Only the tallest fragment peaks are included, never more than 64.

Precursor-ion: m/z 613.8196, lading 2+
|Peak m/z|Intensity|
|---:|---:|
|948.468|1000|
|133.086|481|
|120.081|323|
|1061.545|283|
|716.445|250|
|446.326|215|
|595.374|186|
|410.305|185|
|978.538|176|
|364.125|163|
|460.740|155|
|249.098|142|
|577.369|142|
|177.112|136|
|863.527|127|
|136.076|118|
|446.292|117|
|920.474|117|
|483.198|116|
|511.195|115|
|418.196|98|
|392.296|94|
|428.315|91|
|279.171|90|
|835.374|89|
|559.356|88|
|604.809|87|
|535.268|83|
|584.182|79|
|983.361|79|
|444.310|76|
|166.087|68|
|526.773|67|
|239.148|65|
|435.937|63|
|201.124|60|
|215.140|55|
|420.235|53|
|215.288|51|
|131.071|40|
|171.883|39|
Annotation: y1 +F 166.087; y2 +I 279.171; y6 716.445; y7 +F 863.527; y8 +D 978.538; b2 +[Gln->pyro-Glu]-QH 249.098; b3 +D 364.125; b4 +F 511.195; b7 +PRA 835.374; b7++ 418.196; b8 +L 948.468; b9 +I 1061.545; a4 483.198; a8 920.474; parent-H2O++ 604.809; imm F 120.081
Candidate: [Gln->pyro-Glu]-QHDFPRALIF
Conf.: near certain
Modified residues: cyclisation to pyroglutamate on the N-terminus
Theoretical neutral mass: 1225.6244 Da
Precursor error: +0.2 ppm
Bond coverage: 6 of 9
Protein match: NEDD4-binding protein 2-like 1 (N4BP2L1, Q5TBK1)
Residues: 63-72
Neutral mass: 1225.625 Da

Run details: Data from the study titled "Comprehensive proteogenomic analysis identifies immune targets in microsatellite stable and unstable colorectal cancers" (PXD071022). Sampled organism(s): Homo sapiens. Sample conditions: material: primary tumor tissue (colon); clinical group: colorectal adenocarcinoma; extract: HLA class I peptides (W6/32 immunoprecipitation). No protease step here; the peptides were measured undigested. The instrument was Orbitrap Ascend.